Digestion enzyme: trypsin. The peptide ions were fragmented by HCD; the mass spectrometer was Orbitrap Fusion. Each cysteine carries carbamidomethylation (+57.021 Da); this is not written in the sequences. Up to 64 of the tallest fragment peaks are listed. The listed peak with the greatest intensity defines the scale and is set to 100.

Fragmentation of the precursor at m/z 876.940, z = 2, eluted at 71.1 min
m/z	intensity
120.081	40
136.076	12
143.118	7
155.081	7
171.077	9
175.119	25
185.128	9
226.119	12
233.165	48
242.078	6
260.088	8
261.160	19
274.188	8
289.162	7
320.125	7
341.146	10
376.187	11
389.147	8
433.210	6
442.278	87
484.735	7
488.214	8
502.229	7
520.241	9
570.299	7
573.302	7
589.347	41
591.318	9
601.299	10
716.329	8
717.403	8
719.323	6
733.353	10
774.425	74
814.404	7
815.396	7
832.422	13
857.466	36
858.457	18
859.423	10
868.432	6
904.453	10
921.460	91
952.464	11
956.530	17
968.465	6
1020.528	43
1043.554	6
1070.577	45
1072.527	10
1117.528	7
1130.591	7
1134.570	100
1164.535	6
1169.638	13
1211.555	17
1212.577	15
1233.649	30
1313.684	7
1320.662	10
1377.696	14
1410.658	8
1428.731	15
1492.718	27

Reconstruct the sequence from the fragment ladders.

Precursor m/z 876.940 at 2+ works out to 1751.865 Da neutral mass.

y ladder from the C-terminus, baseline water + proton = 19.018:
y1 175.119: +156.101 = R
y2 274.188: +99.069 = V
y4 442.278: +168.090 = possibly A + P
y5 589.347: +147.069 = F
y6 717.403: +128.056 = Q
y7 774.425: +57.022 = G
y8 921.460: +147.035 = M(+15.99)
y9 1020.528: +99.068 = V
y10 1134.570: +114.042 = N
y11 1233.649: +99.079 = V
y12 1320.662: +87.013 = S
y13 1377.696: +57.034 = G
y14 1492.718: +115.022 = D
Spacing between the final y ion and MH+: 260.15 = possibly F + L/I

b series read N-terminus first; origin at a proton (1.007):
b2 261.160: +260.153 = possibly F + L/I
b3 376.187: +115.027 = D
b4 433.210: +57.023 = G
b5 520.241: +87.031 = S
b7 733.353: +213.112 = possibly G + R, or N + V
b8 832.422: +99.069 = V
b 1164.535: +332.113 = residues not identified by this step

Reading, N- to C-terminus: <gap 260.153>DGSVNVM[+15.9949]GQF<gap 168.090>VR (unresolved stretches are given as masses).

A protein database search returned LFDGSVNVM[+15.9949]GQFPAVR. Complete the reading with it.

Gap 260.153 -> LF (260.152)
Gap 168.090 -> PA (168.090)
Total: 1751.866 Da calculated, 1751.865 Da from the precursor.

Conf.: secure
Identified fragments:
120.081 immonium F
175.119 y1
233.165 a2
242.078 internal DGS-H2O
260.088 internal DGS
261.160 b2
274.188 y2
320.125 internal FDG
376.187 b3
433.210 b4
442.278 y4
502.229 b5-H2O
520.241 b5
589.347 y5
601.299 b6-H2O
716.329 b7-NH3
717.403 y6
733.353 b7
774.425 y7
814.404 b8-H2O
815.396 b8-NH3
832.422 b8
857.466 y8-CH4SO
868.432 prec-NH3(2+)
921.460 y8
956.530 y9-CH4SO
1020.528 y9
1070.577 y10-CH4SO
1134.570 y10
1164.535 b11
1169.638 y11-CH4SO
1233.649 y11
1320.662 y12
1377.696 y13
1428.731 y14-CH4SO
1492.718 y14